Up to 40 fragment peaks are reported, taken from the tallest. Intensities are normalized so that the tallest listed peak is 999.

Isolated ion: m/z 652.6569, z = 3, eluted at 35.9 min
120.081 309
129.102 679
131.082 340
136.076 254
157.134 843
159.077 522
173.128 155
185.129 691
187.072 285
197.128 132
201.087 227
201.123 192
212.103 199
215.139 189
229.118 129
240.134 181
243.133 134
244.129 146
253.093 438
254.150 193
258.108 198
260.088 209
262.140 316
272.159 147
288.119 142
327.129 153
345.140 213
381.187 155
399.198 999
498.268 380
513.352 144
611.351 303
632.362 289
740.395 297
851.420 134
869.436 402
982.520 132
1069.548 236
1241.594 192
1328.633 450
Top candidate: IASAEGVSGDSLEELVHDK, secure
Modifications: none; Chemical formula: C82H134N22O33; Monoisotopic mass: 1954.9484 Da; Bonds covered: 12 of 18; Order not fixed by the main ion series: I1-A2, A4-V7, G9-D10, D18-K19
Fragment annotation: y1-H2O 129.102, internal-AS-CO 131.082, a2 157.134, internal-AS 159.077, internal-SL-CO 173.128, b2 185.129, internal-EG 187.072, internal-AE 201.087, internal-SL 201.123, internal-LE-CO 215.139, internal-LE 243.133, y2-H2O 244.129, internal-HD 253.093, b3-H2O 254.150, internal-AEG 258.108, internal-SGD 260.088, y2 262.140, b3 272.159, internal-SAE 288.119, internal-SAEG 345.140, y3-H2O 381.187, y3 399.198, y4 498.268, y5 611.351, y6 740.395, y7-H2O 851.420, y7 869.436, y8 982.520, y9 1069.548, y11 1241.594, y12 1328.633

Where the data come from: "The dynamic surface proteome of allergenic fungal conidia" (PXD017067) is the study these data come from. Live conidia washed in ammonium bicarbonate, shaved with trypsin for 5 min, filtered and dried; secreted proteins purified by C4 SPE and digested. Nano-RSLC C18 reversed-phase, Q Exactive Plus/HF, positive mode, Top10 DDA with HCD. The sample: organism: Alternaria alternata; material: resting conidia. The digesting enzyme was trypsin.